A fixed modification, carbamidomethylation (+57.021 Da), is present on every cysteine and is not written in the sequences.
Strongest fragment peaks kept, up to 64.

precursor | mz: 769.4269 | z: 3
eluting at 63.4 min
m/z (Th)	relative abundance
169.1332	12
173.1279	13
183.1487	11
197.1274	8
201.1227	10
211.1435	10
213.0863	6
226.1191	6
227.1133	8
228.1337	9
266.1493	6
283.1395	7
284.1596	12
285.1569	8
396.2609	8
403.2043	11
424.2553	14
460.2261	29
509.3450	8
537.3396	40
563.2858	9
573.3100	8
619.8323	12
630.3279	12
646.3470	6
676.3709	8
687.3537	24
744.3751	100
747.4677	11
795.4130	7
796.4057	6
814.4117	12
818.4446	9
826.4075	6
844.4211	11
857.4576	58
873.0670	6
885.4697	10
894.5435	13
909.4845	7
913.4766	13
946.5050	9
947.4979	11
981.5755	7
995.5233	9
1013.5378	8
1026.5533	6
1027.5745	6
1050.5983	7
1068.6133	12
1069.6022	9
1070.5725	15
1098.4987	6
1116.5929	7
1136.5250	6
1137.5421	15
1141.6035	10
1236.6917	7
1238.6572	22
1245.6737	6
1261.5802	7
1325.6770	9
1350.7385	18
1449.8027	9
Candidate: PVGGLLPLFSSPAGGVLGGGLGGGGGR
Estimated confidence: very strong, 99%
Alternatives: -
Mods: none | Formula: C103H168N30O30 | Explained intensity: 69% | Protein match: Mannosyl-oligosaccharide 1,2-alpha-mannosidase IA (MAN1A1, P33908) | Species: Homo sapiens
Annotated peaks:
m/z 744.38: y10
m/z 857.46: y11
m/z 537.34: b6
m/z 460.23: y6
m/z 687.35: y9
m/z 1238.66: y16
m/z 1350.74: b15
m/z 1070.57: y14
m/z 424.26: b5
m/z 894.54: b9
m/z 630.33: y8
m/z 169.13: a2
m/z 1068.61: b11
m/z 619.83: y16++
m/z 747.47: b8
m/z 403.20: y5
m/z 183.15: internal LP-CO
m/z 211.14: internal LP
m/z 885.47: y21++
m/z 1141.60: y15
m/z 228.13: internal GGL
m/z 1449.80: b16
m/z 1325.68: y17
m/z 197.13: b2
m/z 509.35: a6
m/z 1013.54: y13
m/z 573.31: y7
m/z 285.16: internal AGGV
m/z 396.26: a5
m/z 1050.60: b11-H2O
m/z 283.14: internal PAGG
m/z 981.58: b10
m/z 1236.69: b13
m/z 226.12: internal PAG

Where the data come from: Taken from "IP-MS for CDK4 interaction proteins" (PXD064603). Organism(s): Homo sapiens. Conditions of this sample: strain: HEK-293T; material: cells; genotype: Flag empty vector; treatment: anti-Flag immunoprecipitation; time: 48 h after transfection; extract: Flag M2-agarose pull-down, SDS-PAGE. For digestion, trypsin was used. Precursors were fragmented using HCD; instrument: Orbitrap Fusion Lumos.